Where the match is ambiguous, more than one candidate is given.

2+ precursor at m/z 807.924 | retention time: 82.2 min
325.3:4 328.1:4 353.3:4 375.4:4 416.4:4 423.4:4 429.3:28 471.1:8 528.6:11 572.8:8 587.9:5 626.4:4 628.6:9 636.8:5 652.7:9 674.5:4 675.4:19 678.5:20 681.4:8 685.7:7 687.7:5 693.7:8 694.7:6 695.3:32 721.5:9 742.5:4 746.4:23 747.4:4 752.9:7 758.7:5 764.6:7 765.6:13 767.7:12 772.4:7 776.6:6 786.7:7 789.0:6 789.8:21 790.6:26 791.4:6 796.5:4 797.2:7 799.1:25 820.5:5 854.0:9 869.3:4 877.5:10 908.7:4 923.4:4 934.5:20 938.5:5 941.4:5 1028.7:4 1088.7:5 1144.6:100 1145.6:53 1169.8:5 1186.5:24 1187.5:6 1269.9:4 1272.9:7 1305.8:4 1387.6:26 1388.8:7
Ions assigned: 325.3 b3-H2O, 328.1 y2, 429.3 y3, 471.1 b4, 572.8 y10++, 675.4 y5, 681.4 b6, 721.5 b7-NH3, 746.4 y6, 747.4 y6 isotope, 799.1 precursor-H2O++, 869.3 b8, 877.5 y7, 923.4 b9-NH3, 934.5 y8, 1144.6 y10, 1145.6 y10 isotope, 1186.5 b11, 1187.5 b11 isotope, 1387.6 y12
Proposed sequence: VQDQPLGMAFVTFR(+6.02) (0.99)
Calculated mass: 1613.8331 Da
Explained intensity: 53%
Cleavages seen: 8 of 13
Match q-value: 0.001
Protein: Mechanosensitive cation channel TMEM63A (Tmem63a, Q91YT8)
Location: 341-354
Taxon: Mus musculus

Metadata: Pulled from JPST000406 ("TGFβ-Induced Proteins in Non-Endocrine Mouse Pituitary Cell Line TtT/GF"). Sampled organism(s): Mus musculus. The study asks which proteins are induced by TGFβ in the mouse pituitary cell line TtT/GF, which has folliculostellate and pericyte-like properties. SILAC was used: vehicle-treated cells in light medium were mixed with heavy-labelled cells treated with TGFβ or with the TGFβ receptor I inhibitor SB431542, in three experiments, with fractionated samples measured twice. Recorded for this sample: strain: TtT/GF; material: cultured cells; silac mix: vehicle (light) and SB431542 TGFβ receptor I inhibitor (heavy); fraction: fraction 22. Peptides were produced with trypsin as the protease. The measurements were made on LTQ Orbitrap. The fragment scans are low resolution (about ±0.5 m/z).